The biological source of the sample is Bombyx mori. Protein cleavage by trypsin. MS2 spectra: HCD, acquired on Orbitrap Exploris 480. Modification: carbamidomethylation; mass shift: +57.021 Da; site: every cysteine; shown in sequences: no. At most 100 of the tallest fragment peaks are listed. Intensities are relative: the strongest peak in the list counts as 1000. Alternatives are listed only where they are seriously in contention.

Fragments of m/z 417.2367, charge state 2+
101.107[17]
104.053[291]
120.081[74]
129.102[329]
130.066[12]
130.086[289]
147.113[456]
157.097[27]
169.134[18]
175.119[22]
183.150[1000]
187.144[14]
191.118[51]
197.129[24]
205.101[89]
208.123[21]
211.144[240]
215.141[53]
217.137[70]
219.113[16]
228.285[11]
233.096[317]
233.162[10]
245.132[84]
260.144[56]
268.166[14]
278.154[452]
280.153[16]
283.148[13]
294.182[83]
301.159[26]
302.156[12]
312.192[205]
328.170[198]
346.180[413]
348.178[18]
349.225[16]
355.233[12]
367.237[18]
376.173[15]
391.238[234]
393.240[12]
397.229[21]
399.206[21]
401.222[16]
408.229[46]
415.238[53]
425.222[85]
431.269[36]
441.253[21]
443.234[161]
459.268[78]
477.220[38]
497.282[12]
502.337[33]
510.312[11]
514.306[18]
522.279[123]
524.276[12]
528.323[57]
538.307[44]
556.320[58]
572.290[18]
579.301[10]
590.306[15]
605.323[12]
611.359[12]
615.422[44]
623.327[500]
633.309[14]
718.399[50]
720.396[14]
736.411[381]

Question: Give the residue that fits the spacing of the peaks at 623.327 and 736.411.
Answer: Observed 113.084, residue mass 113.084, matched to leucine or isoleucine (L/I).

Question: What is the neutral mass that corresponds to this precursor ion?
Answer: Using (m/z − 1.00728) × 2, the mass is 832.459 Da.

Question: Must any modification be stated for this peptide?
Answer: No, nothing to report.

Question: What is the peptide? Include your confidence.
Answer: PLTMLMK
Match probability: 0.99

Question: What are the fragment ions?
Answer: imm. K = 101.107, imm. M = 104.053, y1-H2O = 129.102, y1-NH3 = 130.086, y1 = 147.113, a2 = 183.150, internal-LT-CO = 187.144, internal-LT-H2O = 197.129, internal-TM-CO = 205.101, b2 = 211.144, internal-LT = 215.141, internal-ML-CO = 217.137, internal-TM = 233.096, internal-ML = 245.132, y2-H2O = 260.144, y2 = 278.154, b3-H2O = 294.182, b3 = 312.192, internal-LTM-H2O = 328.170, internal-LTM = 346.180, internal-MLM = 376.173, y3 = 391.238, prec-H2O^2 = 408.229, a4 = 415.238, b4-H2O = 425.222, b4 = 443.234, internal-LTML = 459.268, internal-TMLM = 477.220, y4 = 522.279, a5 = 528.323, b5-H2O = 538.307, b5 = 556.320, y5 = 623.327, y6-H2O = 718.399, y6 = 736.411

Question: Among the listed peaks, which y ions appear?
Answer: y1, y2, y3, y4, y5 and y6.

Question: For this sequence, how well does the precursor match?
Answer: The calculated value is m/z 417.2348, and the resulting error is +4.5 ppm.

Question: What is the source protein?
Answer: Transferrin (692564, O97158), residues 145 to 151.